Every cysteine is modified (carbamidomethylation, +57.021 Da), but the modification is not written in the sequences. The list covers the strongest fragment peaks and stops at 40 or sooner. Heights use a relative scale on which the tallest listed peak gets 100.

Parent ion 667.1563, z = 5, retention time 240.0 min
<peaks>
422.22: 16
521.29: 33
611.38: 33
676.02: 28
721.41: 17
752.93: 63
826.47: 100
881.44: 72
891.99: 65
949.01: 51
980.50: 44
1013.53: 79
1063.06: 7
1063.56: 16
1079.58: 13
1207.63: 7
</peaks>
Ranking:
* LIDRPIRPLFPEGFMNEVQVVCTVVSTSK | highly likely, 90%
PTMs: only the fixed ones | Elemental formula: C149H243N39O43S2 | Calculated monoisotopic mass: 3330.7468 Da | Error: -0.5 ppm | Matched intensity: 100% | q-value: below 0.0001 | From protein: Polyribonucleotide nucleotidyltransferase (pnp, Q88DW0) | Position in protein: 94-122 | Species: Pseudomonas putida | Residues the ladder does not order: L1-F10, P11-G13, T23-V24, S26-K29
Annotation: 422.22 y(4), 521.29 y(5), 611.38 b(10)++, 676.02 b(17)+++, 721.41 y(7), 752.93 b(13)++, 826.47 b(14)++, 881.44 y(8), 891.99 b(15)++, 949.01 b(16)++, 980.50 y(9), 1013.53 b(17)++, 1063.06 b(18)++, 1063.56 b(18)++ isotope, 1079.58 y(10), 1207.63 y(11)

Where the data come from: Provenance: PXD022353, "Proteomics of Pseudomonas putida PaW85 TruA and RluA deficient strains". The sample derives from Pseudomonas putida KT2440. Conditions of this sample: strain: PaW85 (KT2440 isogenic); material: whole cells; genotype: rluA deletion; medium: M9 glucose + casamino acids; time: mid-log phase. enzyme=trypsin. MS/MS acquired on LTQ Orbitrap XL.